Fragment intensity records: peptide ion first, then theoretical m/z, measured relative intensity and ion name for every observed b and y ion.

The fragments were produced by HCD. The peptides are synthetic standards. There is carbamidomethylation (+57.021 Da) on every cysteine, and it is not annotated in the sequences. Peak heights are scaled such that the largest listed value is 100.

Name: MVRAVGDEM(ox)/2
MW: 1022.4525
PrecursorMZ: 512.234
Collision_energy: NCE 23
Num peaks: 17
166.053 77 y1+
231.116 13 b2+
295.096 19 y2+
365.189 1 b7++
387.217 12 b3+
410.123 6 y3+
429.711 8 b8++
458.254 10 b4+
467.144 37 y4+
557.323 67 b5+
566.213 7 y5+
614.344 14 b6+
637.250 8 y6+
729.371 50 b7+
793.351 28 y7+
858.414 100 b8+
892.419 7 y8+

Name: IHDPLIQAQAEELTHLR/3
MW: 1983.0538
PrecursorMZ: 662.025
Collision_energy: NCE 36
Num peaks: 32
175.119 26 y1+
213.135 4 y3++
251.150 100 b2+
263.658 4 y4++
288.203 21 y2+
288.661 4 b5++
345.203 8 b6++
366.177 84 b3+
409.232 15 b7++
425.262 26 y3+
444.751 5 b8++
463.230 22 b4+
484.762 5 y8++
508.780 3 b9++
526.310 49 y4+
576.314 92 b5+
639.394 46 y5+
648.339 3 y11++
689.398 54 b6+
768.436 56 y6+
809.949 4 y14++
817.457 27 b7+
888.494 15 b8+
897.479 64 y7+
905.478 2 b16++
968.516 97 y8+
1016.552 5 b9+
1087.589 2 b10+
1096.575 39 y9+
1167.612 52 y10+
1295.670 30 y11+
1408.754 9 y12+

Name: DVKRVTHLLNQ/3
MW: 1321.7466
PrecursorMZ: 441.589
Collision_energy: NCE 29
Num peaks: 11
147.076 26 y1+
215.103 3 b2+
261.119 10 y2+
418.741 41 b7++
475.283 100 b8++
531.825 78 b9++
554.833 3 y9++
588.846 85 b10++
699.415 3 b6+
836.474 6 b7+
949.558 3 b8+

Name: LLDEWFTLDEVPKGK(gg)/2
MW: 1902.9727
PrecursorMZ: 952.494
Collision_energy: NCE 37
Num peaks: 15
227.175 8 b2+
261.156 9 y1+
318.177 26 y2+
342.202 12 b3+
446.272 12 y3+
471.245 5 b4+
543.325 100 y4+
642.393 7 y5+
657.324 2 b5+
771.436 3 y6+
804.393 1 b6+
886.463 6 y7+
999.547 4 y8+
1100.595 7 y9+
1247.663 5 y10+

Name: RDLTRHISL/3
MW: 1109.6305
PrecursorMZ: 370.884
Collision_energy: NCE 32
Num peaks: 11
110.071 57 Imm-H
132.102 34 y1+
219.134 25 y2+
272.135 16 b2+
321.688 74 b5++
385.219 5 b3+
390.217 100 b6++
446.759 10 b7++
486.267 9 b4+
490.275 6 b8++
642.368 39 b5+